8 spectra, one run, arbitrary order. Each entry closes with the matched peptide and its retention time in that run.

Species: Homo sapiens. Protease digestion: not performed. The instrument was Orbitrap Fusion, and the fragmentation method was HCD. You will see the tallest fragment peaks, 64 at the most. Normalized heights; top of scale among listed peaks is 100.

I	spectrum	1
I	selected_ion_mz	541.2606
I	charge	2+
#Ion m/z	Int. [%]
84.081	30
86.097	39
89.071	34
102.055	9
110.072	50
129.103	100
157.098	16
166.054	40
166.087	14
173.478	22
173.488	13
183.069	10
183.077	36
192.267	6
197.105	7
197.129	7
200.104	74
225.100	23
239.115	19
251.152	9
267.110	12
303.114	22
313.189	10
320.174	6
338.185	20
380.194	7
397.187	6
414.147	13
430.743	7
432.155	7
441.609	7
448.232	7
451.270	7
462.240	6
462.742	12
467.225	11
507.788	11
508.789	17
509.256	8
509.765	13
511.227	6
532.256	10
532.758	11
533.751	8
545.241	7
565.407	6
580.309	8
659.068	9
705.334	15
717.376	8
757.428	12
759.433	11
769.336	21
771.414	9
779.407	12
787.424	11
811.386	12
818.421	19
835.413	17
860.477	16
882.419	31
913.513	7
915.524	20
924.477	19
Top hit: AQLSHIEHM[+15.9949] (prob. 99%)
Annotated peaks: y1 (166.054); y2 (303.114); y3 (432.155); y4 (545.241); y6 (769.336); y7 (882.419); b2 (200.104); b3 (313.189); b7 (779.407); y2-CH4SO (239.115); y3-H2O (414.147); y6-CH4SO (705.334); y7-CH4SO (818.421); b2-NH3 (183.077); precursor-H2O²⁺ (532.256); int(LSH-H2O) (320.174); int(LSH) (338.185); int(HIE) (380.194); int(LSHI) (451.270); int(SHIE) (467.225); immonium L/I (86.097); immonium E (102.055); immonium H (110.072); precursor-H2O²⁺ M+1 (532.758)
RT (min): 23.9

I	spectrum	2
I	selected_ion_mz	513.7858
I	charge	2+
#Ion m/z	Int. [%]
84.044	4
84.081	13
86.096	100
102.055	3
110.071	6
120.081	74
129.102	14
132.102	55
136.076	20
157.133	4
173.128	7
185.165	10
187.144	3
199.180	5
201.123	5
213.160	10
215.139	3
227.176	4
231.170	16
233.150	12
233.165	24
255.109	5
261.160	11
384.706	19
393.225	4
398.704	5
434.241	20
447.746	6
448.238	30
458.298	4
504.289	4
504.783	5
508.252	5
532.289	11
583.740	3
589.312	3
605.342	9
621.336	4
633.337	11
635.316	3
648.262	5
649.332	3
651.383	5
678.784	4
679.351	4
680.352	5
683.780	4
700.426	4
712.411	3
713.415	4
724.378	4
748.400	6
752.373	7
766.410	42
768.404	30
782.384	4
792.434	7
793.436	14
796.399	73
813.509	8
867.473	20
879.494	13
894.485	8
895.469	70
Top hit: FLDRTYVL (prob. 99%)
Annotated peaks: y1 (132.102); y2 (231.170); y5 (651.383); y6 (766.410); y7 (879.494); b2 (261.160); b4 (532.289); b5 (633.337); b6 (796.399); b6²⁺ (398.704); b7 (895.469); b7²⁺ (448.238); y2-H2O (213.160); y6-H2O (748.400); a2 (233.165); a5 (605.342); a6 (768.404); a7 (867.473); precursor-H2O²⁺ (504.783); immonium L/I (86.096); immonium F (120.081); immonium Y (136.076)
RT (min): 71.0

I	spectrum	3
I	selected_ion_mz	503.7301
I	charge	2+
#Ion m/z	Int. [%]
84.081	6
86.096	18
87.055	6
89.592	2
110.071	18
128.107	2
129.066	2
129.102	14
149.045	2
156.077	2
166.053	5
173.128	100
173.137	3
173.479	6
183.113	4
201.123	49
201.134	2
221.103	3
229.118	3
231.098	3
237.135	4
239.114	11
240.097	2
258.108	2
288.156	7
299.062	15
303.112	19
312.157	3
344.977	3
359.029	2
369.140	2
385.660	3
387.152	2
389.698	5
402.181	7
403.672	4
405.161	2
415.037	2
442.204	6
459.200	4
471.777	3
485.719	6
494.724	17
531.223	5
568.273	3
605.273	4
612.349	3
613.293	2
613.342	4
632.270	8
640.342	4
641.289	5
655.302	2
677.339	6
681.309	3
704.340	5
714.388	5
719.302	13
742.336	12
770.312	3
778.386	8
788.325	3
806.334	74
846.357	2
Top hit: SLSSTEVHM[+15.9949] (prob. 99%)
Annotated peaks: y1 (166.053); y2 (303.112); y3 (402.181); y4 (531.223); y5 (632.270); y6 (719.302); y7 (806.334); y7²⁺ (403.672); b2 (201.123); b3 (288.156); b6 (605.273); b7 (704.340); y2-CH4SO (239.114); y5-CH4SO (568.273); y6-CH4SO (655.302); y7-CH4SO (742.336); y7-H2O (788.325); b2-H2O (183.113); a2 (173.128); precursor-H2O²⁺ (494.724); int(EV) (229.118); int(TE) (231.098); int(VH) (237.135); int(SSTE) (405.161); immonium L/I (86.096); immonium H (110.071)
RT (min): 26.2

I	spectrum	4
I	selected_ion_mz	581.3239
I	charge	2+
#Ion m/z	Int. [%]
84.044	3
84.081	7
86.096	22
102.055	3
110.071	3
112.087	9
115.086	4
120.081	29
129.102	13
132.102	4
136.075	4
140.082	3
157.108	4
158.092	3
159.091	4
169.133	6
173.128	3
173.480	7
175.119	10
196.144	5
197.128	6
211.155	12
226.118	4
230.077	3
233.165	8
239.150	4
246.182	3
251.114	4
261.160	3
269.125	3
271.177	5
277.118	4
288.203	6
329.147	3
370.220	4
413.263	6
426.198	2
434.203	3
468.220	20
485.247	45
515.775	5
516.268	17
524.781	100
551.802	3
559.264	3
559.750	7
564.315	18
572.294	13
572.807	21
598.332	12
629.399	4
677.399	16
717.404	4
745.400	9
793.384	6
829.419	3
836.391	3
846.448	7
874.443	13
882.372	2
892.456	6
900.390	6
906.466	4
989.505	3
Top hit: RVNDLIEFR (prob. 99%)
Annotated peaks: y1 (175.119); y4 (564.315); y5 (677.399); y7 (906.466); b3 (370.220); b4 (485.247); b5 (598.332); y1-H2O (157.108); y1-NH3 (158.092); y3-NH3 (434.203); b2-NH3 (239.150); b4-NH3 (468.220); precursor-NH3²⁺ (572.807); int(VND) (329.147); immonium E-H2O (84.044); immonium L/I (86.096); immonium E (102.055); immonium R-NH3 (112.087); immonium F (120.081)
RT (min): 60.9

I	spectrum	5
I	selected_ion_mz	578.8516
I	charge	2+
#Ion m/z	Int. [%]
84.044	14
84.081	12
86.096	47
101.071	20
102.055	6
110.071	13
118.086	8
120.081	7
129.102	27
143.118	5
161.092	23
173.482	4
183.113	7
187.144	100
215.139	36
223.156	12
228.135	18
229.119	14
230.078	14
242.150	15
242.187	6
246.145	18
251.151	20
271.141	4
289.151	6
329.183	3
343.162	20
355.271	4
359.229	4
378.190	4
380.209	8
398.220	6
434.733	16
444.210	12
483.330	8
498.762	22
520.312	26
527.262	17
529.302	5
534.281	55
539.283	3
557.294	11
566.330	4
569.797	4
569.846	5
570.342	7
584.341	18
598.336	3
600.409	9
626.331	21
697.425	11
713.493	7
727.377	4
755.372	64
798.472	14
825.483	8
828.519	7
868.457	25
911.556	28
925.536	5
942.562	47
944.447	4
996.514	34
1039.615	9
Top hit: TLNDIKIIQV (prob. 99%)
Annotated peaks: y1 (118.086); y2 (246.145); y3 (359.229); y5 (600.409); y6 (713.493); y7 (828.519); y8 (942.562); b2 (215.139); b3 (329.183); b4 (444.210); b5 (557.294); b7 (798.472); b8 (911.556); b9 (1039.615); b9²⁺ (520.312); y2-H2O (228.135); y2-NH3 (229.119); y8-NH3 (925.536); b5-H2O (539.283); a2 (187.144); a5 (529.302); precursor-H2O²⁺ (569.846); precursor-NH3²⁺ (570.342); int(ND) (230.078); int(IQ) (242.150); int(IK) (242.187); int(LND) (343.162); int(IKI) (355.271); int(KIIQ) (483.330); immonium Q-NH3 (84.044); immonium K-NH3 (84.081); immonium L/I (86.096); immonium Q (101.071)
Likely also present: HLFEVELQAA (2+), giving y2 (161.092); b2 (251.151); y3 (289.151); b3 (398.220); b4 (527.262); b5 (626.331); b6 (755.372); b7 (868.457); b8 (996.514)
RT (min): 74.3

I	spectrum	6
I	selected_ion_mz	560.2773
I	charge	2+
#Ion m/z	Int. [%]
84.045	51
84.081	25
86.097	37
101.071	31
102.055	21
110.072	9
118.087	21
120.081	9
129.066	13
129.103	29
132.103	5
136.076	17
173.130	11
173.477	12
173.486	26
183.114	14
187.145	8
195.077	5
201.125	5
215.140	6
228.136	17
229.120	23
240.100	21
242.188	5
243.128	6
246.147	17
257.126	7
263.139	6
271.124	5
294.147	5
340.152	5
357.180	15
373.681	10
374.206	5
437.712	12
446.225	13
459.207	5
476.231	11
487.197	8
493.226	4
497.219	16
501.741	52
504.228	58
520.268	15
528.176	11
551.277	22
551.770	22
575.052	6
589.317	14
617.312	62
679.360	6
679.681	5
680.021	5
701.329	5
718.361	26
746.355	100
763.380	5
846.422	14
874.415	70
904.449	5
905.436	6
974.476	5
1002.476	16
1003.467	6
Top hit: RMSELEQQV (prob. 98%)
Annotated peaks: y1 (118.087); y2 (246.147); y3 (374.206); b4 (504.228); b5 (617.312); b6 (746.355); b6²⁺ (373.681); b7 (874.415); b7²⁺ (437.712); b8 (1002.476); b8²⁺ (501.741); y2-H2O (228.136); y2-NH3 (229.120); y3-NH3 (357.180); b2-NH3 (271.124); b4-NH3 (487.197); b8-NH3²⁺ (493.226); a4 (476.231); a5 (589.317); a6 (718.361); a7 (846.422); a8 (974.476); precursor-H2O²⁺ (551.277); precursor-NH3²⁺ (551.770); int(QQ) (257.126); immonium E-H2O (84.045); immonium L/I (86.097); immonium Q (101.071); immonium E (102.055)
RT (min): 41.9

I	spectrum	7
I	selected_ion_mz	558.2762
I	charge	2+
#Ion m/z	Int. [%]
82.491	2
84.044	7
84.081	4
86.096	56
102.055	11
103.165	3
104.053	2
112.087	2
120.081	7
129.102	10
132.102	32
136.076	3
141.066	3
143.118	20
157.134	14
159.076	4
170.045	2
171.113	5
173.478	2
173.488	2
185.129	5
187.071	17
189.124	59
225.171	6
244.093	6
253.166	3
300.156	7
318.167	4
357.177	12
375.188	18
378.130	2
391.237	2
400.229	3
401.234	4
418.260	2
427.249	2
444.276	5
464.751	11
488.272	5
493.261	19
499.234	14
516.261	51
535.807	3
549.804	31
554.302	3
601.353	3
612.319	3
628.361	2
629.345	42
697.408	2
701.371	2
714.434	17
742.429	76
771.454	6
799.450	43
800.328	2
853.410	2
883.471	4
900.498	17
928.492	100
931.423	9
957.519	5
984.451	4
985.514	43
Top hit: ALDDFYKML (prob. 99%)
Annotated peaks: y1 (132.102); y3 (391.237); y4 (554.302); y5 (701.371); y7 (931.423); b2 (185.129); b3 (300.156); b7 (853.410); b8 (984.451); a2 (157.134); immonium K-NH3 (84.081); immonium L/I (86.096); immonium M (104.053); immonium F (120.081); immonium Y (136.076)
Likely also present: RLMDLLGEGL (2+), giving y2 (189.124); y3 (318.167); y4 (375.188); b3 (401.234); y5 (488.272); b4 (516.261); y6 (601.353); b5 (629.345); b6 (742.429); b7 (799.450); b8 (928.492); b9 (985.514)
RT (min): 93.5

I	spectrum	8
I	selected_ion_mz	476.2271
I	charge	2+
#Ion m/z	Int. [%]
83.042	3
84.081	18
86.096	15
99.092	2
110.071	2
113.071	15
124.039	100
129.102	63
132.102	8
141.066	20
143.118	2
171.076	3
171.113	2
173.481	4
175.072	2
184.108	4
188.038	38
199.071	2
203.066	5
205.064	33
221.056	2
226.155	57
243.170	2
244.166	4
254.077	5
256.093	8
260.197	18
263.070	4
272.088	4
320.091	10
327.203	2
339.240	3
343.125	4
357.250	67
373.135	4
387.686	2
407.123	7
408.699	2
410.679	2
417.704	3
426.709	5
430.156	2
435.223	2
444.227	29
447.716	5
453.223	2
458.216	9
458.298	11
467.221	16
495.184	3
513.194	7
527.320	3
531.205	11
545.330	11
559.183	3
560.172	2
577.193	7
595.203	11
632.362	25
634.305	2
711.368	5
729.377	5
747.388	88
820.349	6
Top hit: GM[+15.9949]DSSTPKL (prob. 99%)
Annotated peaks: y1 (132.102); y2 (260.197); y3 (357.250); y4 (458.298); y5 (545.330); y6 (632.362); y7 (747.388); y8²⁺ (447.716); b2 (205.064); b3 (320.091); b4 (407.123); b6 (595.203); b8 (820.349); b8²⁺ (410.679); y2-NH3 (243.170); y3-H2O (339.240); y5-H2O (527.320); y7-H2O (729.377); b2-CH4SO (141.066); b3-CH4SO (256.093); b4-CH4SO (343.125); b5-CH4SO (430.156); b6-CH4SO (531.205); b6-H2O (577.193); precursor-CH4SO²⁺ (444.227); precursor-H2O²⁺ (467.221); int(SS) (175.072); int(DS) (203.066); int(PK) (226.155); int(M[+15.9949]D) (263.070); int(TPK) (327.203); immonium K-NH3 (84.081); immonium L/I (86.096)
RT (min): 29.7